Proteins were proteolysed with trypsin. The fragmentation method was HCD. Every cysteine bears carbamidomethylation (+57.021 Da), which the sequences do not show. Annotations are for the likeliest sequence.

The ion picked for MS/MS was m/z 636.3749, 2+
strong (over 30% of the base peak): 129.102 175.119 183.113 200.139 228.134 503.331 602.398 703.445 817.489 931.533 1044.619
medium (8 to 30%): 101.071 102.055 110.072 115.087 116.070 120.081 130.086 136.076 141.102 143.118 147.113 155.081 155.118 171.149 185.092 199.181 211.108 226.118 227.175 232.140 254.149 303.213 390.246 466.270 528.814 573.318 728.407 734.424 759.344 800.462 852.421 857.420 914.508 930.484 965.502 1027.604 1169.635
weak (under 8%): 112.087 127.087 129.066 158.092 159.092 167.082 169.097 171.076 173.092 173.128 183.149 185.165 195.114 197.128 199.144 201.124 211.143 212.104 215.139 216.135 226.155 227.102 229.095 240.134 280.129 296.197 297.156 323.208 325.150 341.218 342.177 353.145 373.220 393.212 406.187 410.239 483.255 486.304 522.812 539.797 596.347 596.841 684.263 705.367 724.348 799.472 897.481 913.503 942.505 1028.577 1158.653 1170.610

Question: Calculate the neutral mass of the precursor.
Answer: The neutral mass is 1270.735 Da, from (m/z − 1.00728) × 2.

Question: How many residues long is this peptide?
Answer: It contains 11 residues.

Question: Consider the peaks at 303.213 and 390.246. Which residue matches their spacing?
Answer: The gap amounts to 87.033; the matching residue is serine (S) at residue mass 87.032.

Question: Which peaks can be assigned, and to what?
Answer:
175.12: y1+
303.21: y2+
390.25: y3+
503.33: y4+
602.40: y5+
703.45: y6+
817.49: y7+
931.53: y8+
466.27: y8++
1044.62: y9+
522.81: y9++
1158.65: y10+
228.13: b2+
341.22: b3+
158.09: y1-NH3+
373.22: y3-NH3+
486.30: y4-NH3+
799.47: y7-H2O+
800.46: y7-NH3+
914.51: y8-NH3+
211.11: b2-NH3+
323.21: b3-H2O+
200.14: a2+
173.13: int. TV-CO
183.11: int. TV-H2O
201.12: int. TV
216.14: int. SK
229.10: int. NN
342.18: int. NLN
112.09: imm(R-NH3)

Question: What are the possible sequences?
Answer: LNLNNTVLSKR (secure)